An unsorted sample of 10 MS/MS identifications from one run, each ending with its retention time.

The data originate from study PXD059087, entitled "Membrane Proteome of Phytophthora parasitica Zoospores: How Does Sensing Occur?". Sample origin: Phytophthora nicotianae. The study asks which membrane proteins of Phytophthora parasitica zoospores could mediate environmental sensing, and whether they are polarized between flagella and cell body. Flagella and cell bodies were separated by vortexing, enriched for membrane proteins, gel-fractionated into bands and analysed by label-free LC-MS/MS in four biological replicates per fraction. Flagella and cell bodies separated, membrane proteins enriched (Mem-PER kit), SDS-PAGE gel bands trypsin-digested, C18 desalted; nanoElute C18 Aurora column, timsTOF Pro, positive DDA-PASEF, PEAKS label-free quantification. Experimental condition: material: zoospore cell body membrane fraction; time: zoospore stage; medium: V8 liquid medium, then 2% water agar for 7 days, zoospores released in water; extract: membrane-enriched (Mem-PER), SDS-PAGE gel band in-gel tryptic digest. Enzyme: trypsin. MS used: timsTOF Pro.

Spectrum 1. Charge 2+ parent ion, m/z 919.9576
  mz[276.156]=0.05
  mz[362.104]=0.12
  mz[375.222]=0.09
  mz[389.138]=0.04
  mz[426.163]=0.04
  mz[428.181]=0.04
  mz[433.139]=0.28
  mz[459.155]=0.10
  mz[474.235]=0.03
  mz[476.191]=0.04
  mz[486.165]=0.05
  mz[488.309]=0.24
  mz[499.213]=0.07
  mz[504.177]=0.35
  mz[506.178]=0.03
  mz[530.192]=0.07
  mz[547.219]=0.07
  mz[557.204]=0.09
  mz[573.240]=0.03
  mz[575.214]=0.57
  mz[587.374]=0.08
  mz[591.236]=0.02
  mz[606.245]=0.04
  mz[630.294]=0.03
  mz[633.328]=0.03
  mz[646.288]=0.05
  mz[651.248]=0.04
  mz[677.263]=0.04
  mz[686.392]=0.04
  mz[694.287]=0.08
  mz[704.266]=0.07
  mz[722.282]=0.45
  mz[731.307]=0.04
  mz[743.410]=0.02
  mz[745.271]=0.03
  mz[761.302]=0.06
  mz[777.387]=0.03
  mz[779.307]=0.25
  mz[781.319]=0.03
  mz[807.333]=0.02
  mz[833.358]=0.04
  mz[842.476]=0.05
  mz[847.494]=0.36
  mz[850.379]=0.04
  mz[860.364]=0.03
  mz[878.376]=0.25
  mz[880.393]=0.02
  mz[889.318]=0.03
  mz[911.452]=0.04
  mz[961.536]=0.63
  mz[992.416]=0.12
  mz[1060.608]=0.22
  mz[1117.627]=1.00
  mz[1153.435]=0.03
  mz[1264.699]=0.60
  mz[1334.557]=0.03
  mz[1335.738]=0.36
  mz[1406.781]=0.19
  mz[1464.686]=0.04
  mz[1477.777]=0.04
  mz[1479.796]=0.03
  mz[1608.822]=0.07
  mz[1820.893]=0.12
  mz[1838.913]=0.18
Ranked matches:
1. DDMAAAFGVNPYVIVEK (firm, 99%)
Assigned peaks: 276.156: y2, 362.104: b3, 375.222: y3, 433.139: b4, 474.235: int(VNPY), 486.165: b5-18, 488.309: y4, 504.177: b5, 547.219: a6, 557.204: b6-18, 575.214: b6, 587.374: y5, 694.287: a7, 704.266: b7-18, 722.282: b7, 761.302: b8-18, 779.307: b8, 847.494: y7, 850.379: a9, 860.364: b9-18, 878.376: b9, 911.452: parent-17^2, 961.536: y8, 992.416: b10, 1060.608: y9, 1117.627: y10, 1264.699: y11, 1335.738: y12, 1406.781: y13, 1464.686: b14, 1838.913: parent
Eluted at 35.5 min

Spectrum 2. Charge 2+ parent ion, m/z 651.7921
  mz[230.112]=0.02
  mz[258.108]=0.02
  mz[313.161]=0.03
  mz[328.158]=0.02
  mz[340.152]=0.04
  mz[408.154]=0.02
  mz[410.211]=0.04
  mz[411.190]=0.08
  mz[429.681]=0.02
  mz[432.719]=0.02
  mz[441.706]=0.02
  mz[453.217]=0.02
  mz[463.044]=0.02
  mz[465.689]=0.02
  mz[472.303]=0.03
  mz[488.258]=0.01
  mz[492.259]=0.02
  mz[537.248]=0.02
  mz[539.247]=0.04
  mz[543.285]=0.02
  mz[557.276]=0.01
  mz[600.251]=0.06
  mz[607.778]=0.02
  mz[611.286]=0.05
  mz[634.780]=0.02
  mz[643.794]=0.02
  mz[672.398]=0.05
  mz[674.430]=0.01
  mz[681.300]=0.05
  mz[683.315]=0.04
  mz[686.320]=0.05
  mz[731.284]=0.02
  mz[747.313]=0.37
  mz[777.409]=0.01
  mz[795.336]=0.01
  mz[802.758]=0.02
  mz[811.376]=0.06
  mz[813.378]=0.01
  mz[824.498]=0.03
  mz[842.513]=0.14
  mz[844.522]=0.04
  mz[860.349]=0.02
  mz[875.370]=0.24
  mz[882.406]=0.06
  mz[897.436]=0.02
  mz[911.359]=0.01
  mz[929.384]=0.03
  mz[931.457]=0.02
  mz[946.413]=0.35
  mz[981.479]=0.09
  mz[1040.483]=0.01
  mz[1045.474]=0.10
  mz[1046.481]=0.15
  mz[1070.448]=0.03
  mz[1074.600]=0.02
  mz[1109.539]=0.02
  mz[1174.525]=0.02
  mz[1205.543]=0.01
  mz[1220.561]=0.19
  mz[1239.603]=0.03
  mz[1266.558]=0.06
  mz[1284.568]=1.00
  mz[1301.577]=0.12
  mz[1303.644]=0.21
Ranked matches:
1. QEVAQFM(+15.99)YDR (firm, 99%)
Assigned peaks: 230.112: a2, 258.108: b2, 340.152: b3-17, 410.211: b4-18, 411.190: b4-17, 429.681: y6-17^2, 453.217: y3, 539.247: b5-17, 600.251: y4, 683.315: y5-64, 686.320: b6-17, 747.313: y5, 811.376: y6-64, 875.370: y6, 929.384: y7-17, 946.413: y7, 981.479: y8-64, 1045.474: y8, 1174.525: y9
Eluted at 16.7 min

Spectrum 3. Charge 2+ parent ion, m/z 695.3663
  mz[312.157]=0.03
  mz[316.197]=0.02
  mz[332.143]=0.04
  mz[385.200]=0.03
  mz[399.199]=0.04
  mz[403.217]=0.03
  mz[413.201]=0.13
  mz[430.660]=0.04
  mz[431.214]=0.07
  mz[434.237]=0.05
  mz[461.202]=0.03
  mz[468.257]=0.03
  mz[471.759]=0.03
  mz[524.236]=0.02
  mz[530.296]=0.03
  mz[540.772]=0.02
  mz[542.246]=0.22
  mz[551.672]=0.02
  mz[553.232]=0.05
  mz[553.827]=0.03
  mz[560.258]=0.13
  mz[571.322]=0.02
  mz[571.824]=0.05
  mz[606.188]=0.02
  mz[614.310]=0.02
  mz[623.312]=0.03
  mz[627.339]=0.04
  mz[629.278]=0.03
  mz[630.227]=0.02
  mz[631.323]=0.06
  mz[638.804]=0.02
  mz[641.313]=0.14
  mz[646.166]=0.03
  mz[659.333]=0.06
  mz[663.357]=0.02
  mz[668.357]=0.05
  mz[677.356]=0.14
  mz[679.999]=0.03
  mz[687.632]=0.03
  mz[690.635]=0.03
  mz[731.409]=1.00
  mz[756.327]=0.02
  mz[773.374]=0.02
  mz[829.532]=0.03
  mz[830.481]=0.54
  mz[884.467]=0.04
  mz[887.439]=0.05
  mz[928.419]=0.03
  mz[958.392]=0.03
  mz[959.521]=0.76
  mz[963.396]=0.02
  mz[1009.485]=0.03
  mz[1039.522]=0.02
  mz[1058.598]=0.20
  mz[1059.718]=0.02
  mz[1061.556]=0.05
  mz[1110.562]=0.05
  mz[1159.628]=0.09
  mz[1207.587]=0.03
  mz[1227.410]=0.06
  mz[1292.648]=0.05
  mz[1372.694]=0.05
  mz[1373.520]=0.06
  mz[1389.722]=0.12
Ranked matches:
1. ETTVEVPTVTWK (firm, 99%)
Assigned peaks: 332.143: b3, 403.217: a4, 413.201: b4-18, 431.214: b4, 434.237: y3, 471.759: y8-17^2, 542.246: b5-18, 560.258: b5, 571.322: y10-18^2, 641.313: b6-18, 659.333: b6, 731.409: y6, 830.481: y7, 959.521: y8, 1039.522: b10-18, 1058.598: y9, 1159.628: y10, 1389.722: parent
Eluted at 29.8 min

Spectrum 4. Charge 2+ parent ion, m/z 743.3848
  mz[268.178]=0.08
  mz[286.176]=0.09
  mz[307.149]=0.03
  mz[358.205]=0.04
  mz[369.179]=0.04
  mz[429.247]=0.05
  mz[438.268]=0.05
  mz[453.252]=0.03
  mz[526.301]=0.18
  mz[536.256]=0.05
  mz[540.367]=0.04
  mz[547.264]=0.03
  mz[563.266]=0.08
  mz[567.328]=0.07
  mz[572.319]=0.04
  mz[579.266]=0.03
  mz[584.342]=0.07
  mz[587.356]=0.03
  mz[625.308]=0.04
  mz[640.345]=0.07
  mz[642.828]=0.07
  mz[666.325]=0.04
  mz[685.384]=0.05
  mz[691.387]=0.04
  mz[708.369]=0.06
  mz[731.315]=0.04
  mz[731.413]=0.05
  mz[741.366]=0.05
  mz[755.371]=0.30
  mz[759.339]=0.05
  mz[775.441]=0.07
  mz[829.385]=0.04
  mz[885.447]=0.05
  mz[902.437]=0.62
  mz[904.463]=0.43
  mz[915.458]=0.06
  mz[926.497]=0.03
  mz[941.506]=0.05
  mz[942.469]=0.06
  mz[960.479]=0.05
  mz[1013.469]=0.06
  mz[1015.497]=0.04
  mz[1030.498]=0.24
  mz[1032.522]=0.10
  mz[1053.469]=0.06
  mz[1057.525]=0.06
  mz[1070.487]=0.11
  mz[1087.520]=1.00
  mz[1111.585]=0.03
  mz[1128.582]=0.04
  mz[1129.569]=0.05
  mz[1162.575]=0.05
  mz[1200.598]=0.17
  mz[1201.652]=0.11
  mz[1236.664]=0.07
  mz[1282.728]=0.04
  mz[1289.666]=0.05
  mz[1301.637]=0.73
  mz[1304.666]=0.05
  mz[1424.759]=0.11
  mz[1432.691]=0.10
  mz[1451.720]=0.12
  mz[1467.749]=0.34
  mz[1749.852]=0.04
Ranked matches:
1. ALTLGQFDNPANPK (firm, 99%)
Assigned peaks: 286.176: b3, 358.205: y3, 369.179: y7-18^2, 429.247: y4, 438.268: b5-18, 526.301: y5, 584.342: b6, 640.345: y6, 731.413: b7, 755.371: y7, 902.437: y8, 942.469: b9-18, 960.479: b9, 1013.469: y9-17, 1030.498: y9, 1057.525: b10, 1070.487: y10-17, 1087.520: y10, 1128.582: b11, 1200.598: y11, 1301.637: y12
Eluted at 27.9 min

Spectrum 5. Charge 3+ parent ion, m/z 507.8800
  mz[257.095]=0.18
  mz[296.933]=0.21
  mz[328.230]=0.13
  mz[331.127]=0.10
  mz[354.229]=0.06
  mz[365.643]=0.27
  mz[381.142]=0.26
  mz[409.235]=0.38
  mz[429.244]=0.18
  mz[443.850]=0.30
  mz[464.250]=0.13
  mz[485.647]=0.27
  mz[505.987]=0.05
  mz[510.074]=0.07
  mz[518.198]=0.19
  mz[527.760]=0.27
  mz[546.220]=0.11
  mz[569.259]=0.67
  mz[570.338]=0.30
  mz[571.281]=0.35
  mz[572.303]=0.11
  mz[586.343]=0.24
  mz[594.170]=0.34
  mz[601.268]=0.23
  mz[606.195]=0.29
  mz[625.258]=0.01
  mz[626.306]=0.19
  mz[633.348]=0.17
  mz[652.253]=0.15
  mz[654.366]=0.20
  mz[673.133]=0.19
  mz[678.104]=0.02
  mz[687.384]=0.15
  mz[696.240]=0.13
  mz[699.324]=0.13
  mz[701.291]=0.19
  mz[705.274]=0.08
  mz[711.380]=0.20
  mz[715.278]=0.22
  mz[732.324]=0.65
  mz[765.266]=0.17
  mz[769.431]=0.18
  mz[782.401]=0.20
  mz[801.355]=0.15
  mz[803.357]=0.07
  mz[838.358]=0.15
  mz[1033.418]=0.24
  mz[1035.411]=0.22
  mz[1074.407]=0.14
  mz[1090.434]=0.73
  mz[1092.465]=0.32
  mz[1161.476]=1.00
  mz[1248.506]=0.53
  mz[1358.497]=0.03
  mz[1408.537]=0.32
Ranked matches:
1. LC(+57.02)SAGDDAYC(+57.02)PHR (firm, 99%)
Assigned peaks: 331.127: int(SAGD), 409.235: y3, 569.259: y4, 732.324: y5, 803.357: y6, 1033.418: y8, 1090.434: y9, 1161.476: y10, 1248.506: y11, 1408.537: y12
Eluted at 9.8 min

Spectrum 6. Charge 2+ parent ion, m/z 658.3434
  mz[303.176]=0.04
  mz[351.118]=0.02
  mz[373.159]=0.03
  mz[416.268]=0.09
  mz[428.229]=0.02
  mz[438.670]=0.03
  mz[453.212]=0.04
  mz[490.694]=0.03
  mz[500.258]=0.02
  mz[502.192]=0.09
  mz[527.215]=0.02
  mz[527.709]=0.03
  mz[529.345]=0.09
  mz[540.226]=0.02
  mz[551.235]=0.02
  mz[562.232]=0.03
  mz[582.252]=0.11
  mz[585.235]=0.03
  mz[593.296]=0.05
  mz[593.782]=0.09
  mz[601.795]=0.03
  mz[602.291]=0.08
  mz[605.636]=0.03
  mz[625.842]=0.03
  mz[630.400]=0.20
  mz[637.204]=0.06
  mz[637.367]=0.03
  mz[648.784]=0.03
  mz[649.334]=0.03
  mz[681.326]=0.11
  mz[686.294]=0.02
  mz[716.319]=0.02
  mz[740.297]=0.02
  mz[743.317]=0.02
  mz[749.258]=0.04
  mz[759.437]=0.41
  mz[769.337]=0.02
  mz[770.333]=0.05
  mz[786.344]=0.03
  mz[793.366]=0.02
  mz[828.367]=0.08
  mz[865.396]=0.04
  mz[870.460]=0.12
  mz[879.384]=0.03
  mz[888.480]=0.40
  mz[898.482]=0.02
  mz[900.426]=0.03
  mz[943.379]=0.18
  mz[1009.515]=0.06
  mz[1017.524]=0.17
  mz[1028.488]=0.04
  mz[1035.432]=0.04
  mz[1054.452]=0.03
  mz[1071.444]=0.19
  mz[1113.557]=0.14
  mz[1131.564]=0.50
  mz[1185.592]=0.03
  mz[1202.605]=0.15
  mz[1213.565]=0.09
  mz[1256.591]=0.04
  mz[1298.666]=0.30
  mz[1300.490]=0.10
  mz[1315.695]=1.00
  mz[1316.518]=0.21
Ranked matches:
1. IANEEETLIQR (firm, 99%)
Assigned peaks: 303.176: y2, 416.268: y3, 500.258: y8-18^2, 529.345: y4, 540.226: b5-17, 593.296: y10-17^2, 601.795: y10^2, 630.400: y5, 649.334: parent-18^2, 686.294: b6, 759.437: y6, 769.337: b7-18, 770.333: b7-17, 870.460: y7-18, 888.480: y7, 900.426: b8, 1017.524: y8, 1113.557: y9-18, 1131.564: y9, 1185.592: y10-17, 1202.605: y10, 1315.695: parent
Eluted at 18.5 min

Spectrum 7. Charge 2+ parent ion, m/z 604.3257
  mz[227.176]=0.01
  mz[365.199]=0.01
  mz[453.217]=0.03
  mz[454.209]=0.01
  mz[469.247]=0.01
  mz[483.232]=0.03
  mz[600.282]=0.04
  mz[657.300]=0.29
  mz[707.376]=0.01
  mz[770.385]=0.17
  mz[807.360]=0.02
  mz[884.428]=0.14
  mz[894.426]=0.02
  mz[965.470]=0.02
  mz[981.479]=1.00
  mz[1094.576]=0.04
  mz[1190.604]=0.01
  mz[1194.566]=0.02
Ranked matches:
1. ILPNLGFYDR (firm, 99%)
Assigned peaks: 227.176: b2, 600.282: y4, 657.300: y5, 770.385: y6, 884.428: y7, 981.479: y8, 1094.576: y9
Eluted at 31.9 min

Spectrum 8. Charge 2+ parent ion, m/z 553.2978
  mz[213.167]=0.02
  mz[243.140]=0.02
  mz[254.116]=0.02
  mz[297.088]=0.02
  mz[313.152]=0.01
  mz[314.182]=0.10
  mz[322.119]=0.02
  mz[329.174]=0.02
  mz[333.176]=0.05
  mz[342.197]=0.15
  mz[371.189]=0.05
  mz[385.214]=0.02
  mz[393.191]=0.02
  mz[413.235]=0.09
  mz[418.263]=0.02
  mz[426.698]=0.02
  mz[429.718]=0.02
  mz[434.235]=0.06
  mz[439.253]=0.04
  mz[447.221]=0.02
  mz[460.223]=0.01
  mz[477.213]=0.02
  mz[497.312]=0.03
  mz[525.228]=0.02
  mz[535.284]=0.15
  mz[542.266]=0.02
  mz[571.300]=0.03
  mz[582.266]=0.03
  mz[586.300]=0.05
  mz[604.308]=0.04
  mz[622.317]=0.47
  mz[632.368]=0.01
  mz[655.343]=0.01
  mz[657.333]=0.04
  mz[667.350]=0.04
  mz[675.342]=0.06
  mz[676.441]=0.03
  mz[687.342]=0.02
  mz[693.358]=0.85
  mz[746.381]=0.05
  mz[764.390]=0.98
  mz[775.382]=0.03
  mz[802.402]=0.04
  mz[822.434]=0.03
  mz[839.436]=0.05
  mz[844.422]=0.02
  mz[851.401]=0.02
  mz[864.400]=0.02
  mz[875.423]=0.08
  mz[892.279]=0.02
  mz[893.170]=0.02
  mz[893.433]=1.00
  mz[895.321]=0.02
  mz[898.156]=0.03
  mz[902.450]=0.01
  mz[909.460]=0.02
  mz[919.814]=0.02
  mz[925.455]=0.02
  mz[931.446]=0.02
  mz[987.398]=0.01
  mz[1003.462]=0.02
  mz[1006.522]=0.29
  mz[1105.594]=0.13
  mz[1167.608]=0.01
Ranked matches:
1. VLEAASTTTGR (firm, 99%)
Assigned peaks: 342.197: b3, 413.235: b4, 434.235: y4, 447.221: y9^2, 535.284: y5, 571.300: b6, 604.308: y6-18, 622.317: y6, 675.342: y7-18, 693.358: y7, 746.381: y8-18, 764.390: y8, 875.423: y9-18, 893.433: y9, 1006.522: y10
Eluted at 9.8 min

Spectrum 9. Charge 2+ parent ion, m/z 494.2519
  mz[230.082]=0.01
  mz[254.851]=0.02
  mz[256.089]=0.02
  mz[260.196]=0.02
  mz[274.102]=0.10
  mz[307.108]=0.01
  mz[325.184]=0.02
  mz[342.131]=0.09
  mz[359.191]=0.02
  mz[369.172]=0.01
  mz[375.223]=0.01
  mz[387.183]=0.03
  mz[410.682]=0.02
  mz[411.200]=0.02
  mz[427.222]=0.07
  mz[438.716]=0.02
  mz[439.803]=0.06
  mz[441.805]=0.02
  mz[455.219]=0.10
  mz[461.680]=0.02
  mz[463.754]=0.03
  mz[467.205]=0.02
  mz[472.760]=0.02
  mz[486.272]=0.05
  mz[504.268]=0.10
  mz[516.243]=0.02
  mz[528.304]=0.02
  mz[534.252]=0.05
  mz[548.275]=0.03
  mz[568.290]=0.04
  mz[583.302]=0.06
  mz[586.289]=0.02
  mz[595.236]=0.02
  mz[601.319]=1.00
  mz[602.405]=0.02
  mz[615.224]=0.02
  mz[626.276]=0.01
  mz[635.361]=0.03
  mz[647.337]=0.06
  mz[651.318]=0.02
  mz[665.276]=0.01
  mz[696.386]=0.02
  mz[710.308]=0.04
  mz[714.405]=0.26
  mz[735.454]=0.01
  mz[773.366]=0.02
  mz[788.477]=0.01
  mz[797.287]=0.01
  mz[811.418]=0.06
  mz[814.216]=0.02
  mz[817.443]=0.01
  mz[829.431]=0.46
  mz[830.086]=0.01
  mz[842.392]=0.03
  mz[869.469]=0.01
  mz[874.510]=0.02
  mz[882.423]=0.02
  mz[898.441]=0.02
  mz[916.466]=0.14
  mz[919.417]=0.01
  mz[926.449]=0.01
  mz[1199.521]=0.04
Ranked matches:
1. ASDLPEDIK (firm, 99%)
Assigned peaks: 256.089: b3-18, 260.196: y2, 274.102: b3, 342.131: int(PED), 359.191: a4, 369.172: b4-18, 375.223: y3, 387.183: b4, 504.268: y4, 583.302: y5-18, 601.319: y5, 696.386: y6-18, 710.308: b7-18, 714.405: y6, 811.418: y7-18, 829.431: y7, 898.441: y8-18, 916.466: y8
Eluted at 15.3 min

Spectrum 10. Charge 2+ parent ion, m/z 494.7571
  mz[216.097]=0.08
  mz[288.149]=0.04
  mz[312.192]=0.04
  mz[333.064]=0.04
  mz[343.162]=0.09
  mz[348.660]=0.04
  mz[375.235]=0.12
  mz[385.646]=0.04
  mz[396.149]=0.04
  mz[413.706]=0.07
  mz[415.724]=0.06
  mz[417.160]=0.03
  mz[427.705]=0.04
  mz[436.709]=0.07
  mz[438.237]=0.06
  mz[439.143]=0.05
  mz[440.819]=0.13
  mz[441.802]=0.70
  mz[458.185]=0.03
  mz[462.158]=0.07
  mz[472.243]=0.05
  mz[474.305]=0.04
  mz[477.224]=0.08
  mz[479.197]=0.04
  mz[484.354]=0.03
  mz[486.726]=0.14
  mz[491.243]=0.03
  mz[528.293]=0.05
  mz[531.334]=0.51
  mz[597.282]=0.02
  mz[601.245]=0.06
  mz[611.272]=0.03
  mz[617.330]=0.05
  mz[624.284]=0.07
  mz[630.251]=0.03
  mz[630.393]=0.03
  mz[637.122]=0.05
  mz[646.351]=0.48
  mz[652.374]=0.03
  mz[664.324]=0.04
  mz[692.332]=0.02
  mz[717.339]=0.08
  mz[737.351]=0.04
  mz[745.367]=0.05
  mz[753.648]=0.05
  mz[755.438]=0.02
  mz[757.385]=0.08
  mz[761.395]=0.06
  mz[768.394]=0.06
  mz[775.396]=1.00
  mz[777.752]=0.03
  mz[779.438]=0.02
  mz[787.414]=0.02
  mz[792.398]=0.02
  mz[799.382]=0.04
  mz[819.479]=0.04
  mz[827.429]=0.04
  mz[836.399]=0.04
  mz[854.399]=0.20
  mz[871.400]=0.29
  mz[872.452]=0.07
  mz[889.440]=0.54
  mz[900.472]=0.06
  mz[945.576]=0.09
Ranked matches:
1. VNEDGVLSR (firm, 99%)
Assigned peaks: 343.162: b3, 375.235: y3, 436.709: y8-17^2, 458.185: b4, 474.305: y4, 646.351: y6, 757.385: y7-18, 775.396: y7, 889.440: y8
Eluted at 11.8 min